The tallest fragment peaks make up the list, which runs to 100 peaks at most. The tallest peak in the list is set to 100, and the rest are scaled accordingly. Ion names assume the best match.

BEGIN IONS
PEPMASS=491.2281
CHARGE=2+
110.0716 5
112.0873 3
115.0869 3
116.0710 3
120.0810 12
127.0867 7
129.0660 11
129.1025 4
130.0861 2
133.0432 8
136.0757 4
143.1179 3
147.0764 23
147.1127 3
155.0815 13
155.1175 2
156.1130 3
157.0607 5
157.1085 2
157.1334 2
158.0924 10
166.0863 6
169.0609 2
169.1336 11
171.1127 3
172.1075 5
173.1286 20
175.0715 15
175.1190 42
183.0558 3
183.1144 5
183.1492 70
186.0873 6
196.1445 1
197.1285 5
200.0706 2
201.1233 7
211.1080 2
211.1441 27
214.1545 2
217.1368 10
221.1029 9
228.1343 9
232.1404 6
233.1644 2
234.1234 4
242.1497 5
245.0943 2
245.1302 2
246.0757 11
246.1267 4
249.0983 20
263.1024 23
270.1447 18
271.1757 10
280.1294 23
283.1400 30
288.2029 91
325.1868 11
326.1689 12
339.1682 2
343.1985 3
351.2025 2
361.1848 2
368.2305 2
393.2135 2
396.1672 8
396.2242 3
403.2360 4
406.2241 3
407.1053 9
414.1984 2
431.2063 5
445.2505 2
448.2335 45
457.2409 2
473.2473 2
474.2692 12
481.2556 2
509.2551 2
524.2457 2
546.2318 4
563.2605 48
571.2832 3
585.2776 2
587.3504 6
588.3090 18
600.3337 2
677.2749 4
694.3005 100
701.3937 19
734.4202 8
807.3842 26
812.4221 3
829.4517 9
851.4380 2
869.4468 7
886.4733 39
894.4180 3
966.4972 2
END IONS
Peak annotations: 694.3005 (y5); 288.2029 (y2); 563.2605 (y4); 448.2335 (y3); 175.1190 (y1); 807.3842 (y6); 147.0764 (a2); 173.1286 (SI-CO internal); 270.1447 (b3-H2O); 175.0715 (b2); 271.1757 (y2-NH3); 217.1368 (IM-CO internal); 158.0924 (y1-NH3); 407.1053 (MDC(cam) internal); 133.0432 (imm(C(cam))); 201.1233 (SI internal); 157.0607 (b2-H2O); 183.1144 (SI-H2O internal); 431.2063 (y3-NH3); 546.2318 (y4-NH3); 677.2749 (y5-NH3); 894.4180 (y7); 112.0873 (imm(R-NH3)); 245.1302 (IM internal); 157.1085 (y1-H2O)
Top candidate: SSIMDC(cam)LR
Assignment confidence: 99%
Chemical formula: C38H68N12O14S2
Intensity explained: 47%
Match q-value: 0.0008

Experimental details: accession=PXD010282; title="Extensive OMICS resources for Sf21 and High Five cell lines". Organisms in this study: Spodoptera frugiperda and Trichoplusia ni. Sample details: strain: Sf21; material: cells; extract: tryptic peptides, high pH reversed-phase prefractionated; method: MaxQuant Andromeda peak list, HCD FTMS. Cleavage enzyme: trypsin. Where isotope peaks gave a fragment's charge, it was converted to its singly charged m/z.